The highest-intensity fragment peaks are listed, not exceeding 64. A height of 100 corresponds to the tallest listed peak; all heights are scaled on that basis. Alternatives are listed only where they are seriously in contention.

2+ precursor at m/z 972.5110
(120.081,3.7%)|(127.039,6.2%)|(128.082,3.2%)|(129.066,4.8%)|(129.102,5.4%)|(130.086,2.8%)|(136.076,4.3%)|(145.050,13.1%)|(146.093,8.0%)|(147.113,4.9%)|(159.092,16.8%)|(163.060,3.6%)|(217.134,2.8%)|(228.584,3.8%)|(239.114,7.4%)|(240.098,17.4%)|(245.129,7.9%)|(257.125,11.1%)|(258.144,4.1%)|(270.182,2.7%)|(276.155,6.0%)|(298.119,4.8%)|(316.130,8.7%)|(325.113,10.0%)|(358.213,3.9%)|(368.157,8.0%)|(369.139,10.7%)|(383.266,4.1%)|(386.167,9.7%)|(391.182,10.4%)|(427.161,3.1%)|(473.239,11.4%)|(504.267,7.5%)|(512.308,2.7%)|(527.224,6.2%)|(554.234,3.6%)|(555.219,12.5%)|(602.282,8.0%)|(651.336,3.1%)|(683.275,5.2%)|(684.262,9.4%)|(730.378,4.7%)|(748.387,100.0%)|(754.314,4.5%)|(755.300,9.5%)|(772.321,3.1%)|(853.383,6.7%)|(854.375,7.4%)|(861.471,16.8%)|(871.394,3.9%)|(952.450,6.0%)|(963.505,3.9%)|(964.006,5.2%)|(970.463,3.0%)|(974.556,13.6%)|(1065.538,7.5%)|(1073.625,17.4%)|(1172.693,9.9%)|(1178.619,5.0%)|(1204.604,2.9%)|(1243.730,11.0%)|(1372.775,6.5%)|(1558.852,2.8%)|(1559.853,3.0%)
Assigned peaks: 120.08 [Imm-F], 129.10 [y1-H2O+], 130.09 [y1-NH3+], 147.11 [y1+], 159.09 [Imm-W], 217.13 [internal-PF-CO], 239.11 [b2-H2O+], 240.10 [b2-NH3+], 245.13 [internal-PF], 257.13 [b2+], 258.14 [y2-H2O+], 270.18 [internal-AVV], 276.16 [y2+], 298.12 [internal-EW-H2O], 316.13 [internal-EW], 358.21 [internal-IPF], 368.16 [b3-H2O+], 369.14 [b3-NH3+], 383.27 [internal-AVVL], 386.17 [b3+], 391.18 [y3+], 473.24 [internal-PFID], 504.27 [y4+], 554.23 [b4-H2O+], 555.22 [b4-NH3+], 602.28 [internal-PFIDE], 651.34 [y5+], 683.28 [b5-H2O+], 684.26 [b5-NH3+], 730.38 [y6-H2O+], 748.39 [y6+], 754.31 [b6-H2O+], 755.30 [b6-NH3+], 772.32 [b6+], 853.38 [b7-H2O+], 854.38 [b7-NH3+], 861.47 [y7+], 871.39 [b7+], 952.45 [b8-H2O+], 963.51 [parent-H2O++], 964.01 [parent-H2O++ isotope], 970.46 [b8+], 974.56 [y8+], 1065.54 [b9-H2O+], 1073.63 [y9+], 1172.69 [y10+], 1178.62 [b10-H2O+], 1243.73 [y11+], 1372.78 [y12+], 1558.85 [y13+], 1559.85 [y13+ isotope]
Candidates, best first: {"QQEWEAVVLIPFIDEK": 0.99}
Intensity explained: 87%
Cleavages seen: 14 of 15
Protein match: 5'-3' exoribonuclease 1 (XRN1, Q8IZH2)
Protein positions: 557-572
Protein's organism: Homo sapiens
Precursor neutral mass: 1943.007 Da
Residues whose order the peaks leave open: none

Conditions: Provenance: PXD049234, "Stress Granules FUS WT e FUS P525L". The sample was prepared from Homo sapiens. Sample conditions: material: stress granule immunoprecipitate; genotype: FUS wild type; treatment: anti-GFP pull-down (GFP-G3BP1); stress: sodium arsenite 0.5 mM. Proteolysis was carried out with trypsin. The mass spectrometer used was Orbitrap Exploris 480, with HCD as the fragmentation method.